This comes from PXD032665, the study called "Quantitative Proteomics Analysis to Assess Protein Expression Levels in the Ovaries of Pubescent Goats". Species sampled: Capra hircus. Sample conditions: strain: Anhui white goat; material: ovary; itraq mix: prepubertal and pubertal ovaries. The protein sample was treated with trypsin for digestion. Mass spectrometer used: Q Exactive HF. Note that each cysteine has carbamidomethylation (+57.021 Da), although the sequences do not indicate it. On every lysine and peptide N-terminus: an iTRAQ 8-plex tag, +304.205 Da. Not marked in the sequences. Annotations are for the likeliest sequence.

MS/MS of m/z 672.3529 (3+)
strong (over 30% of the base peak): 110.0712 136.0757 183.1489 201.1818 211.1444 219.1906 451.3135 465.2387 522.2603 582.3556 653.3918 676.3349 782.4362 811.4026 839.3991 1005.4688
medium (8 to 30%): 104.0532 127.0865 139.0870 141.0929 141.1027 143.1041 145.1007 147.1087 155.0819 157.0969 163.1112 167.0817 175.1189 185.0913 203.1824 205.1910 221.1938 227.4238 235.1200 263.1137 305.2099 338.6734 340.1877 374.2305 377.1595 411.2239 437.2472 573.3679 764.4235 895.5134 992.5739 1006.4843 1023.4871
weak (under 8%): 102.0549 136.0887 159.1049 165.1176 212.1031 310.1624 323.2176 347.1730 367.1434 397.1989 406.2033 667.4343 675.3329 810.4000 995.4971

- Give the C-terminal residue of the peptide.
  Lysine, i.e. K.

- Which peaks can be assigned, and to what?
  - 136.0757: immonium Y
- 676.3349: b4
- 839.3991: b5
- 183.1489: internal PL-CO
- 811.4026: a5
- 451.3135: y1
- 522.2603: b2
- 465.2387: b1
- 211.1444: internal PL
- 582.3556: y2
- 653.3918: y3
- 1005.4688: b7-H2O
- 782.4362: y4
- 157.0969: internal PS-CO
- 340.1877: internal PLE
- 1023.4871: b7
- 305.2099: tag ion
- 167.0817: internal PS-H2O
- 185.0913: internal PS
- 992.5739: y6
- 104.0532: immonium M
- 895.5134: y5
- 155.0819: internal GP
- 411.2239: internal PLEA
- 764.4235: y4-H2O
- 127.0865: internal GP-CO
- 437.2472: a1
- 102.0549: immonium E
- 212.1031: internal GPG

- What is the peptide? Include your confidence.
  CGPGYPSPLEAMK
Match probability: 0.99

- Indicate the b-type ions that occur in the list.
  b1, b2, b4, b5 and b7.

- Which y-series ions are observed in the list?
  y1, y2, y3, y4, y5 and y6.